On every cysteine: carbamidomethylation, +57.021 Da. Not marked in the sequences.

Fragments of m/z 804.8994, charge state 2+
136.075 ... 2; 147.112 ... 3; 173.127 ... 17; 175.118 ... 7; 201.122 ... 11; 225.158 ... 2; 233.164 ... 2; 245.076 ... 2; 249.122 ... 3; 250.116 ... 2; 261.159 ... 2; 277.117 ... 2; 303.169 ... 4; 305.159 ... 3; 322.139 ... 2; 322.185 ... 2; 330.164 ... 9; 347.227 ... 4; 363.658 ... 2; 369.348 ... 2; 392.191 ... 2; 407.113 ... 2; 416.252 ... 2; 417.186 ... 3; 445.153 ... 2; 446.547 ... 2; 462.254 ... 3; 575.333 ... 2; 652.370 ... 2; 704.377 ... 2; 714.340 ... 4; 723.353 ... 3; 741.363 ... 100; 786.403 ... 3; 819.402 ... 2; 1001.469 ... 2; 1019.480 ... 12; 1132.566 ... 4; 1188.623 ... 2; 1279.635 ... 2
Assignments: 147.112 y1 | 347.227 y3 | 462.254 y4 | 575.333 y5 | 704.377 y6 | 819.402 y7 | 1019.480 y9 | 1132.566 y10 | 1279.635 y11 | 201.122 b2 | 330.164 b3 | 1001.469 y9-H2O | 173.127 a2 | 445.153 internal AEDE
Potential peptides:
1) SLEFIAEDEIDSLK [0.99]
Molecular formula: C71H113N15O27
Monoisotopic mass: 1607.7930 Da
Cleavages seen: 10 of 13
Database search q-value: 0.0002
From protein: Glycosyl transferase family 2 (Fjoh_1032, A5FL59)
Position in protein: 245-258
Neutral mass: 1607.784 Da

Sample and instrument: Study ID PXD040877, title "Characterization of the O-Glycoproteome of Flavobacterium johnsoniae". Organism: Flavobacterium johnsoniae UW101. Sample details: strain: UW101; material: soluble fraction; extract: SDS-PAGE gel bands, trypsin digest. The peptides come from proteins digested with trypsin. The instrument in this experiment was Orbitrap Fusion Lumos.